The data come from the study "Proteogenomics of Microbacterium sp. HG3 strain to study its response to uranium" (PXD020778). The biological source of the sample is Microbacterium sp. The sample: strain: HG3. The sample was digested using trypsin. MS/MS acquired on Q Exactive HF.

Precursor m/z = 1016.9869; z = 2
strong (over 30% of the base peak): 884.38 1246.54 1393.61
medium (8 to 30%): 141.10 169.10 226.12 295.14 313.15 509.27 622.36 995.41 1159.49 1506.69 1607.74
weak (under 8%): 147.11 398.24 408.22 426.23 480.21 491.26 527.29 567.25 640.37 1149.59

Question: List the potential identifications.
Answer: PAGSLTLFSFQPGYSDSMK
Confidence: near certain, 99%

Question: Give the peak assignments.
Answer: 141.10 (a2); 147.11 (y1); 169.10 (b2); 226.12 (b3); 295.14 (b4-H2O); 313.15 (b4); 398.24 (a5); 408.22 (b5-H2O); 426.23 (b5); 480.21 (y4); 509.27 (b6-H2O); 527.29 (b6); 567.25 (y5); 622.36 (b7-H2O); 640.37 (b7); 884.38 (y8); 995.41 (y9-NH3); 1149.59 (b11); 1246.54 (y11); 1393.61 (y12); 1506.69 (y13); 1607.74 (y14)

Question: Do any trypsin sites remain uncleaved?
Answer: No site was missed.

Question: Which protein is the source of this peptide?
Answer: ABC transporter family substrate-binding protein (NMQ05_07820, A0ACD4BA27, Microbacterium maritypicum), residues 352 to 370 (shared; other genes: 2).

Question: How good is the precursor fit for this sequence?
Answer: Calculated m/z 1016.9879 implies an error of -0.9 ppm.

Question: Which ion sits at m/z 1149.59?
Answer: The ion b11 accounts for m/z 1149.59: the first 11 residues (PAGSLTLFSFQ), charge 1+.